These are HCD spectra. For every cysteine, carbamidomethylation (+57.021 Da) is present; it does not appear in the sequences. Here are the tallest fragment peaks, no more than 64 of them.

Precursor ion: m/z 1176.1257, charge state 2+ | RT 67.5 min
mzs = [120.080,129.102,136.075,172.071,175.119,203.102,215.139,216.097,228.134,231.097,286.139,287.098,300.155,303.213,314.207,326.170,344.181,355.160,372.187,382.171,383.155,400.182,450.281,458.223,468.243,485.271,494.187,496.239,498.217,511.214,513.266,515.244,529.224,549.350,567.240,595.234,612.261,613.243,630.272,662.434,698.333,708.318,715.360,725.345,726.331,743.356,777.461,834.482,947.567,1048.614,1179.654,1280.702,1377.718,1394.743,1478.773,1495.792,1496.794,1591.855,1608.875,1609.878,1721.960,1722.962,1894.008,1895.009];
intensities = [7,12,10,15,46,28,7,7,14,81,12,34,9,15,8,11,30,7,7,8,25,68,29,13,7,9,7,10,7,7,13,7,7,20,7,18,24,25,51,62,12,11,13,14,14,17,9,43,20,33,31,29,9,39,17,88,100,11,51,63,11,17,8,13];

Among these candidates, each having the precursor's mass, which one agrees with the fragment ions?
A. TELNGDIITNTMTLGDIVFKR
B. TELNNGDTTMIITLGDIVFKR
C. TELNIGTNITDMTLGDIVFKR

Select A (TELNGDIITNTMTLGDIVFKR). Ion types: b and y; matched: 22 for A, 14 for B and 14 for C.

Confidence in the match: 0.99
Peak labels:
mz,ion
175.12,y1
303.21,y2
450.28,y3
549.35,y4
662.43,y5
777.46,y6
834.48,y7
947.57,y8
1048.61,y9
1179.65,y10
1280.70,y11
1394.74,y12
1495.79,y13
1608.88,y14
1721.96,y15
1894.01,y17
231.10,b2
344.18,b3
458.22,b4
515.24,b5
630.27,b6
743.36,b7
1377.72,y12-NH3
1478.77,y13-NH3
1591.86,y14-NH3
326.17,b3-H2O
498.22,b5-NH3
612.26,b6-H2O
613.24,b6-NH3
725.35,b7-H2O
726.33,b7-NH3
203.10,a2
715.36,a7
172.07,internal-NG
215.14,internal-IT
216.10,internal-TN
228.13,internal-LN
286.14,internal-GDI
287.10,internal-NGD
400.18,internal-LNGD
120.08,Imm-F
1496.79,y13 isotope
1609.88,y14 isotope
1722.96,y15 isotope
1895.01,y17 isotope